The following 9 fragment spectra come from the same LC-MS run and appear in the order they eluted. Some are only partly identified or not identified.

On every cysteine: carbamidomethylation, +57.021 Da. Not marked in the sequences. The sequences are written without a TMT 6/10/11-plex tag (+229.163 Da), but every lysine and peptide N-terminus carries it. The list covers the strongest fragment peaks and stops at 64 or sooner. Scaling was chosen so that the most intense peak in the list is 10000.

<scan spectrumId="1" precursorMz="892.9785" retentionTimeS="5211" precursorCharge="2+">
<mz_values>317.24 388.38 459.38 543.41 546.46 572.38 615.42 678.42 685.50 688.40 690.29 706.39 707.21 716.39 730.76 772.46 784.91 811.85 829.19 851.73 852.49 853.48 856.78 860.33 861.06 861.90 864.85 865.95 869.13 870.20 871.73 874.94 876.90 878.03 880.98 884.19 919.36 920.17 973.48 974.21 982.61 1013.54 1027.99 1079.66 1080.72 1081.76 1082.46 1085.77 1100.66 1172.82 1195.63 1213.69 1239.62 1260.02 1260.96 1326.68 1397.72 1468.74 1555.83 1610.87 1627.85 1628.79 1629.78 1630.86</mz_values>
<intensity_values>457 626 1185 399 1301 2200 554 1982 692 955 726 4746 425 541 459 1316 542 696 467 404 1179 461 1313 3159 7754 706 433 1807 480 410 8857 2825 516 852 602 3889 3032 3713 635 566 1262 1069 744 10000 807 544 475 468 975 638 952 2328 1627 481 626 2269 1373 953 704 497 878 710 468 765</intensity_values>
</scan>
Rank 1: SAASCPPISLPAAASR
Match probability: 99%
Close rivals: -
Ions assigned: 317.24 -> b1, 388.38 -> b2, 459.38 -> b3, 546.46 -> b4, 572.38 -> y6, 678.42 -> a5, 685.50 -> y7, 688.40 -> b5-H2O, 706.39 -> b5, 707.21 -> b5 13C, 772.46 -> y8, 884.19 -> precursor-H2O++, 982.61 -> y10, 1013.54 -> b8, 1079.66 -> y11, 1080.72 -> y11 13C, 1082.46 -> b9-H2O, 1100.66 -> b9, 1195.63 -> b10-H2O, 1213.69 -> b10, 1239.62 -> y12, 1326.68 -> y13, 1397.72 -> y14, 1468.74 -> y15, 1610.87 -> b15

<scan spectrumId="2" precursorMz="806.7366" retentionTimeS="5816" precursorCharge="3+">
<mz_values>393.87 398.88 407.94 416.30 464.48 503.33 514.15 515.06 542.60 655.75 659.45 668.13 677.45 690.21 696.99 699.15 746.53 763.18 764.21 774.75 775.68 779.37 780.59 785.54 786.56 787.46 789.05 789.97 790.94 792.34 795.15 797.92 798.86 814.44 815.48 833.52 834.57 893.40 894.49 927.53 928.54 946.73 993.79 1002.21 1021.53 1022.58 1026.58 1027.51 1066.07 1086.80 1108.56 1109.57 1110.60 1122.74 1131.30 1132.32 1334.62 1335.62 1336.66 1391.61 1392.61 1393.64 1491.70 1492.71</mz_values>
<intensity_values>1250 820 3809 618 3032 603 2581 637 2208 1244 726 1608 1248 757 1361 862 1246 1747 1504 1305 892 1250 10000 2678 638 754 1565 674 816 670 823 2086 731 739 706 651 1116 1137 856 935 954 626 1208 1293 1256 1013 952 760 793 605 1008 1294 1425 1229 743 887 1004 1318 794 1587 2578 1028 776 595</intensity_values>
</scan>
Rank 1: CVTSHIVGPESGASCMVQIR as its M+1 isotope
Match probability: 98%
Close rivals: -
Ions assigned: 407.94 -> b5++, 416.30 -> y3, 464.48 -> b6++, 514.15 -> b7++, 542.60 -> b8++, 655.75 -> b10++, 668.13 -> y12++, 677.45 -> b4, 699.15 -> b11++, 763.18 -> b13++, 814.44 -> b5, 893.40 -> y7, 927.53 -> b6, 1021.53 -> y9, 1022.58 -> y9 13C, 1026.58 -> b7, 1027.51 -> b7 13C, 1108.56 -> y10, 1334.62 -> y12, 1391.61 -> y13

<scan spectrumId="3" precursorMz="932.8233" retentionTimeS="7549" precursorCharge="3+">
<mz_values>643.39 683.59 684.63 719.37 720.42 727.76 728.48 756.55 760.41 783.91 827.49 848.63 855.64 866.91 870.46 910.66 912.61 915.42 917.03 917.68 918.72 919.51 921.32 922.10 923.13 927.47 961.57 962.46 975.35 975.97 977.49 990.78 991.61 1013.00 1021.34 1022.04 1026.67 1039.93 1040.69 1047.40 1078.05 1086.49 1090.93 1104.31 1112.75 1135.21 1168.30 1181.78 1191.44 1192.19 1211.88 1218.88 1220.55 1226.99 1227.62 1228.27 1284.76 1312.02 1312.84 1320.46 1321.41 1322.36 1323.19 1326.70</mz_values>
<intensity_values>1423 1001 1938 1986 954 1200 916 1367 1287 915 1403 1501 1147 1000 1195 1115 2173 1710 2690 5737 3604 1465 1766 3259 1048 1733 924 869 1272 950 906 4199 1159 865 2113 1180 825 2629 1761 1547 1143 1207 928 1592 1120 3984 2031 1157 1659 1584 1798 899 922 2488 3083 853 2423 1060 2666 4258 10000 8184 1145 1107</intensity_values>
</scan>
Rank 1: DALNLAQMQEQTLQLEQQSK and a sodium ion in place of a proton (+21.982 Da), position not fixed by the fragments
Match probability: 90%
Close rivals: -
Ions assigned: 643.39 -> b4, 683.59 -> b10++, 719.37 -> y4, 720.42 -> y4 13C, 756.55 -> b5, 827.49 -> b6, 848.63 -> y5, 961.57 -> y6, 975.35 -> b15++, 1021.34 -> y15++, 1086.49 -> b8, 1191.44 -> y18++

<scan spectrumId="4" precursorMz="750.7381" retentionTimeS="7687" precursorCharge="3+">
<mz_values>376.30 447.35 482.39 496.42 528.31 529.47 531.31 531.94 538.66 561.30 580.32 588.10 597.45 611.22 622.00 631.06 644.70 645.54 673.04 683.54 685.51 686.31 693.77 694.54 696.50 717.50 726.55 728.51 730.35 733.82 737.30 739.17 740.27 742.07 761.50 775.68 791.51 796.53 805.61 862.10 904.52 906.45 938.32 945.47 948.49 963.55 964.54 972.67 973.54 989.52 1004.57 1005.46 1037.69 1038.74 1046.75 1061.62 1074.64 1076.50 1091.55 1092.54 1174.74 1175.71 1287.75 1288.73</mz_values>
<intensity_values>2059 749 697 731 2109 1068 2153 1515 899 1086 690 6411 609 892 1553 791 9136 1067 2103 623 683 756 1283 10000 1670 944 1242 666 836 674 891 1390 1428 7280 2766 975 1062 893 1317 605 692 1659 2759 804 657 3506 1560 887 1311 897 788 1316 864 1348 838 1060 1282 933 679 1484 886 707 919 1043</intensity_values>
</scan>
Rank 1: NDLGVGYLLIGDN[+0.9840]DNAK
Match probability: 85%
Close rivals: NDLGVGYLLIGDNDN[+0.9840]AK, 10%
Too few site-determining ions to place the modification firmly.
Ions assigned (first sequence): 376.30 -> y1, 447.35 -> y2, 482.39 -> y7++, 531.31 -> b8++, 538.66 -> y8++, 561.30 -> y3, 588.10 -> b9++, 644.70 -> b10++, 673.04 -> b11++, 728.51 -> b5, 730.35 -> b12++, 733.82 -> y11++, 791.51 -> y5, 906.45 -> y6, 938.32 -> b16++, 948.49 -> b7, 963.55 -> y7, 964.54 -> y7 13C, 1061.62 -> b8, 1076.50 -> y8, 1174.74 -> b9, 1175.71 -> b9 13C, 1287.75 -> b10

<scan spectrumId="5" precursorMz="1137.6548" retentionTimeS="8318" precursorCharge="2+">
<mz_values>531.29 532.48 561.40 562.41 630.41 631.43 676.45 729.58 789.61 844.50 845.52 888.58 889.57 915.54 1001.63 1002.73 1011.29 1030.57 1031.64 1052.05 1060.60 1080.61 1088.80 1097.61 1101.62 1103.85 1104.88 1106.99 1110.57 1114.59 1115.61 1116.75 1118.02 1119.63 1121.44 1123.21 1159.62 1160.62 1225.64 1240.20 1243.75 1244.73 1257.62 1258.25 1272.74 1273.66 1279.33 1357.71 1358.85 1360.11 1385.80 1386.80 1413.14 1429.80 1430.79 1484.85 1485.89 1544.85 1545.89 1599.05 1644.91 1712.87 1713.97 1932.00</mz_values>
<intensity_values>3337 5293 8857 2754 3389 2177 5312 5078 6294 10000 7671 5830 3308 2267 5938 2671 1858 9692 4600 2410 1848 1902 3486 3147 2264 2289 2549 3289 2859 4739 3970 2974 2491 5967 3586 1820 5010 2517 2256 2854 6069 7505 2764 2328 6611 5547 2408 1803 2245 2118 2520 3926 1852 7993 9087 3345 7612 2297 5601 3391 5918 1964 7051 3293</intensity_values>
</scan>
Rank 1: LSTVVDADEIIVLDQGK as its M+1 isotope
Match probability: 99%
Close rivals: -
Ions assigned: 531.29 -> b3, 561.40 -> y3, 562.41 -> y3 13C, 630.41 -> b4, 676.45 -> y4, 729.58 -> b5, 789.61 -> y5, 844.50 -> b6, 888.58 -> y6, 889.57 -> y6 13C, 915.54 -> b7, 1001.63 -> y7, 1002.73 -> y7 13C, 1030.57 -> b8, 1031.64 -> b8 13C, 1114.59 -> y8, 1115.61 -> y8 13C, 1159.62 -> b9, 1160.62 -> b9 13C, 1243.75 -> y9, 1272.74 -> b10, 1273.66 -> b10 13C, 1358.85 -> y10, 1385.80 -> b11, 1429.80 -> y11, 1484.85 -> b12, 1544.85 -> y12, 1712.87 -> b14

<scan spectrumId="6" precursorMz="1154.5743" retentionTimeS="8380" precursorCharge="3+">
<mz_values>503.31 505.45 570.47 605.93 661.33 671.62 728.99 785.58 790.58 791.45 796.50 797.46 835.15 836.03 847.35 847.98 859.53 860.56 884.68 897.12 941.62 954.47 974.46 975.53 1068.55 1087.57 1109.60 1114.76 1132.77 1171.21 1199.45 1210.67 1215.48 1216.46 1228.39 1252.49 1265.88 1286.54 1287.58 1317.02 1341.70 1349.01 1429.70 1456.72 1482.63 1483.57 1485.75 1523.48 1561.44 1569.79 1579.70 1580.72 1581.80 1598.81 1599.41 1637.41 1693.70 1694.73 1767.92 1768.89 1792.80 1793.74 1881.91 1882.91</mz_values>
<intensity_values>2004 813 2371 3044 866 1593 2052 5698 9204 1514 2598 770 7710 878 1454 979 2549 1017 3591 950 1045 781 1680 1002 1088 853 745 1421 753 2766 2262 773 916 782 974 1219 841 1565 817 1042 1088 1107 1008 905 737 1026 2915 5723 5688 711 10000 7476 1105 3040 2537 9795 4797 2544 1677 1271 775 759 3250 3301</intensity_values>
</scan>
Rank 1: LCPPVSGQAAMDIVVNPPVAGEESFEQFSR as its M+1 isotope
Match probability: 90%
Close rivals: -
Ions assigned: 503.31 -> b2, 570.47 -> b9++, 605.93 -> b10++, 728.99 -> b12++, 785.58 -> b13++, 790.58 -> y14++, 796.50 -> b5, 797.46 -> b5 13C, 835.15 -> b14++, 847.35 -> y15++, 884.68 -> b15++, 897.12 -> y16++, 941.62 -> b16++, 1068.55 -> b8, 1114.76 -> b20-H2O++, 1210.67 -> b10, 1215.48 -> y10, 1216.46 -> y10 13C, 1286.54 -> y11, 1287.58 -> y11 13C, 1341.70 -> b11, 1456.72 -> b12, 1482.63 -> y13, 1569.79 -> b13, 1579.70 -> y14, 1580.72 -> y14 13C, 1693.70 -> y15, 1694.73 -> y15 13C, 1767.92 -> b15, 1768.89 -> b15 13C, 1792.80 -> y16, 1793.74 -> y16 13C, 1881.91 -> b16, 1882.91 -> b16 13C

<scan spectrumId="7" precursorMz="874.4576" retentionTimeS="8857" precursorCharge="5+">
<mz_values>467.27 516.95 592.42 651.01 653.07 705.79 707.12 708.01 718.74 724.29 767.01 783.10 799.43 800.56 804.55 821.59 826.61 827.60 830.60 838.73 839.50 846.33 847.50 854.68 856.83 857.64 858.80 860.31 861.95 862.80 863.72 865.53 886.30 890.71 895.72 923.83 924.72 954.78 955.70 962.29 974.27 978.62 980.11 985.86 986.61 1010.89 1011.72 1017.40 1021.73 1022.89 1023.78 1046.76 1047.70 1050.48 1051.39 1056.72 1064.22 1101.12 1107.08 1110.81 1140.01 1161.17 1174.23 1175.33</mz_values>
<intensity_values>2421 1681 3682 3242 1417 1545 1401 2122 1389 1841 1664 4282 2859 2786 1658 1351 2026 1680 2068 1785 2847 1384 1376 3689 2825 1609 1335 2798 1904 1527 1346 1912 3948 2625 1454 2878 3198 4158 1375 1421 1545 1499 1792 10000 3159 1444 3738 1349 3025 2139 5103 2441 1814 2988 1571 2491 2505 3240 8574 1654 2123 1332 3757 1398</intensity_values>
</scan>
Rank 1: SEEM[+15.9949]QTVQQEQLLQETQALQQSFLSEKDSLLQR as its M+1 isotope
Match probability: 80%
Close rivals: -
Ions assigned: 653.07 -> y9++, 783.10 -> y11++, 826.61 -> y12++, 890.71 -> y13++, 954.78 -> y14++, 1046.76 -> y16++, 1050.48 -> b7, 1051.39 -> b7 13C, 1110.81 -> y17++, 1161.17 -> y18++, 1174.23 -> b18++

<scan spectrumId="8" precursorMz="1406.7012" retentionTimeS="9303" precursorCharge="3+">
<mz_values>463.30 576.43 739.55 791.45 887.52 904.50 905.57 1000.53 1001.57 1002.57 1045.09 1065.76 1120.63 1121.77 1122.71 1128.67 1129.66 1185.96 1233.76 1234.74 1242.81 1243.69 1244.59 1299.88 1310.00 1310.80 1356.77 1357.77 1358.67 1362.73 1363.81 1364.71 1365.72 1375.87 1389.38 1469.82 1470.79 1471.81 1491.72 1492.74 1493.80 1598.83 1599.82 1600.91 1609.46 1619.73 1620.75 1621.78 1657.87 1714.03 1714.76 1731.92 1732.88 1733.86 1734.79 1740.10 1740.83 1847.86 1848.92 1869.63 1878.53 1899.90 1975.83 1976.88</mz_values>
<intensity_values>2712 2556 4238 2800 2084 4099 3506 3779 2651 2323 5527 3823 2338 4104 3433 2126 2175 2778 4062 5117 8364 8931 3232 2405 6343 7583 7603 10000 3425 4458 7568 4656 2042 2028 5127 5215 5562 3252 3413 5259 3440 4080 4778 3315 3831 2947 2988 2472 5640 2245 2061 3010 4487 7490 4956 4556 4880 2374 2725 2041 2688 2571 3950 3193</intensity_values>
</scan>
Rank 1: NSCTVITDLEEQLN[+0.9840]QLTEDNAELNNQNFYLSK as its M+1 isotope
Match probability: 30%
Close rivals: NSCTVITDLEEQLNQLTEDNAELN[+0.9840]NQNFYLSK as its M+1 isotope, 15%; NSCTVITDLEEQLNQLTEDNAELNN[+0.9840]QNFYLSK as its M+1 isotope, 15%; NSCTVITDLEEQLNQLTEDN[+0.9840]AELNNQNFYLSK as its M+1 isotope, 10%
Ions assigned (first sequence): 463.30 -> y2, 576.43 -> y3, 739.55 -> y4, 791.45 -> b5, 887.52 -> b6-NH3, 904.50 -> b6, 1000.53 -> y6, 1001.57 -> y6 13C, 1045.09 -> b16++, 1120.63 -> b8, 1121.77 -> y17++, 1128.67 -> y7, 1185.96 -> y18++, 1233.76 -> b9, 1242.81 -> y8, 1299.88 -> y20++, 1310.00 -> b21++, 1356.77 -> y9, 1362.73 -> b10, 1363.81 -> y21++, 1469.82 -> y10, 1470.79 -> y10 13C, 1491.72 -> b11, 1492.74 -> y23++, 1598.83 -> y11, 1599.82 -> y11 13C, 1609.46 -> b26++, 1619.73 -> b12, 1620.75 -> b12 13C, 1714.03 -> y27++, 1732.88 -> b13, 1740.10 -> b28++, 1847.86 -> b14, 1848.92 -> b14 13C

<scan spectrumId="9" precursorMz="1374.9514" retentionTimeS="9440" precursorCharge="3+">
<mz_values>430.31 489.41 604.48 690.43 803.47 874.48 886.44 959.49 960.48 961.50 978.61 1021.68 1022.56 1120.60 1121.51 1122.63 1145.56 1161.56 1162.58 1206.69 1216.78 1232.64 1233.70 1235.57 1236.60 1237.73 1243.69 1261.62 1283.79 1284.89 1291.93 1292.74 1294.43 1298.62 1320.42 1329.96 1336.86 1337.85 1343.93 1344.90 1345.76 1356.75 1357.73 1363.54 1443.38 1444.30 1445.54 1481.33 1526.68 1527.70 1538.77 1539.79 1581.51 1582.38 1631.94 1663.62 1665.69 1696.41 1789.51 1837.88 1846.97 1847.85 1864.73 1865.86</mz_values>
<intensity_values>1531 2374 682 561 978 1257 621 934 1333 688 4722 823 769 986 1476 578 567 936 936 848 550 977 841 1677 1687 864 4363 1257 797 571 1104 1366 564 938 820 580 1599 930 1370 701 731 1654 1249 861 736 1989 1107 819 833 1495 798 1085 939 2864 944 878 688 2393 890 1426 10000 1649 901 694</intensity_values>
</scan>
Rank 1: SMNGALAFVDTSDCTVMNIAEHYMASDVEWDPTGR as its M+3 isotope
Match probability: 80%
Close rivals: SMNGALAFVDTSDCTVMN[+0.9840]IAEHYMASDVEWDPTGR as its M+2 isotope, 10%
A deamidated peptide is hard to tell from a heavier isotope of the unmodified one.
Ions assigned (first sequence): 430.31 -> y4, 690.43 -> b5, 803.47 -> b6, 874.48 -> b7, 959.49 -> y8, 1021.68 -> b8, 1120.60 -> b9, 1161.56 -> y10, 1232.64 -> y11, 1233.70 -> y11 13C, 1235.57 -> b10, 1291.93 -> y22++, 1336.86 -> b11, 1337.85 -> b11 13C, 1345.76 -> y12-H2O, 1363.54 -> y12, 1443.38 -> y25++, 1526.68 -> y13, 1538.77 -> b13, 1581.51 -> b27++, 1663.62 -> y14, 1846.97 -> y16-NH3, 1847.85 -> y16-NH3 13C

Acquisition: The sample was taken from Homo sapiens. The enzyme used for digestion was trypsin. Setup: Orbitrap Fusion Lumos, CID. MS2 resolution: low (0.5 m/z tolerance).